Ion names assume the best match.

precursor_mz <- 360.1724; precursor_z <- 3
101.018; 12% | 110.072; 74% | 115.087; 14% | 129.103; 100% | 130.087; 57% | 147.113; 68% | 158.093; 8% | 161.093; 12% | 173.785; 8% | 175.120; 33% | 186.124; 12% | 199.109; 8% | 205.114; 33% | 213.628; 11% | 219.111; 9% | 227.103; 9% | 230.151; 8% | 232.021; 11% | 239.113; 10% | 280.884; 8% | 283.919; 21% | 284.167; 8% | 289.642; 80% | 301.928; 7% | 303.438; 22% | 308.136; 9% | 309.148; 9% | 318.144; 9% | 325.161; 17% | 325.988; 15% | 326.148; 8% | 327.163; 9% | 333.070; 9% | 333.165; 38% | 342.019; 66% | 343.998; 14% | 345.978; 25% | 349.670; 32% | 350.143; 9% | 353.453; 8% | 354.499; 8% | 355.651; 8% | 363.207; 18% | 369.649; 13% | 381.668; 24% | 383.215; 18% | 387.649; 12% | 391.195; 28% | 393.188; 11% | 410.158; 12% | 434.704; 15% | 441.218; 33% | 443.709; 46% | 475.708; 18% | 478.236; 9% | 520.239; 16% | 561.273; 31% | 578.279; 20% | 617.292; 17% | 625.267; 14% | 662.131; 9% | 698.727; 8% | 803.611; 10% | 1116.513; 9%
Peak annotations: 147.113 -> y1 +K, 363.207 -> y3 +CI, 478.236 -> y4 +D, 625.267 -> y5 +M(+15.99), 381.668 -> y6++ +H, 475.708 -> y8++ +TS, 230.151 -> b2 +KT, 410.158 -> b7++, 129.103 -> y1-H2O, 130.087 -> y1-NH3, 561.273 -> y5-CH4SO, 349.670 -> y6-CH4SO++, 443.709 -> y8-CH4SO++, 219.111 -> b4-NH3++, 350.143 -> b6-NH3++, 354.499 -> p-NH3+++, 308.136 -> int(TSH-H2O), 326.148 -> int(TSH), 110.072 -> H immonium
Proposed peptides:
- KTSHM(+15.99)DCIK | 99%
Elemental formula: C43H75N13O15S2; Calculated mass: 1077.4947 Da; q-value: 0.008; Protein's organism: Bos taurus; Order not shown by the fragments: none

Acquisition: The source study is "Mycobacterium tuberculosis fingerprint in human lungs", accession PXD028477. The study covers Homo sapiens and Mycobacterium tuberculosis H37Rv. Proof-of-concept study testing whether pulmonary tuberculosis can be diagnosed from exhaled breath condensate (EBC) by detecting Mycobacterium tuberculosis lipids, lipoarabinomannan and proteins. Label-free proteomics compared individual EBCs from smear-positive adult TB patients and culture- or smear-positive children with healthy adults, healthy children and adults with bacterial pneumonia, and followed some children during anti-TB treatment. Sample details: material: exhaled breath condensate; extract: total protein, trypsin digest. The peptides result from digestion with trypsin. MS used: Q Exactive HF-X.